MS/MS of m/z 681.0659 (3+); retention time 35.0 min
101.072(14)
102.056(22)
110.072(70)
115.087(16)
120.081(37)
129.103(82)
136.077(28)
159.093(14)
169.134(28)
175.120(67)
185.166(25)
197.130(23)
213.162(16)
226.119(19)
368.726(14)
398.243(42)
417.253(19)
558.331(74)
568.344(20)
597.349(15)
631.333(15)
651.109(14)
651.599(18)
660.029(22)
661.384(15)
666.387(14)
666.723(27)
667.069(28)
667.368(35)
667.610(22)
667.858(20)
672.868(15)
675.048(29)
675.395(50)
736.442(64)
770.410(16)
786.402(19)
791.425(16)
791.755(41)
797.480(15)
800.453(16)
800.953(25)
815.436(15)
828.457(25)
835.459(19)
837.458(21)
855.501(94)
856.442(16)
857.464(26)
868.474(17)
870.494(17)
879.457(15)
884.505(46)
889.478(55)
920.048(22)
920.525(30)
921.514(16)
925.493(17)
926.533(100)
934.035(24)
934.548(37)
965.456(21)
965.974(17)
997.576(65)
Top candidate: LATREILEATERASLLVR (fairly confident)
Formula: C88H157N27O28
Theoretical neutral mass: 2040.1691 Da
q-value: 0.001
Neutral mass: 2040.176 Da
Fragment annotation:
102.056: imm E
175.120: y1
558.331: y10++
666.387: b6-H2O
667.368: b6-NH3
675.048: parent-H2O+++
675.395: parent-NH3+++
797.480: b7
800.453: y14++
800.953: y14++ isotope
884.505: b16++
920.525: y16-NH3++
926.533: b8
934.035: b17++
997.576: b9

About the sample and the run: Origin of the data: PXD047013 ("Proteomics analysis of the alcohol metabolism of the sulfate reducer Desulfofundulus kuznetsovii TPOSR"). Source species: Desulfofundulus sp. TPOSR. Proteolysis was carried out with trypsin. Spectra were recorded on Orbitrap Exploris 480 using HCD fragmentation.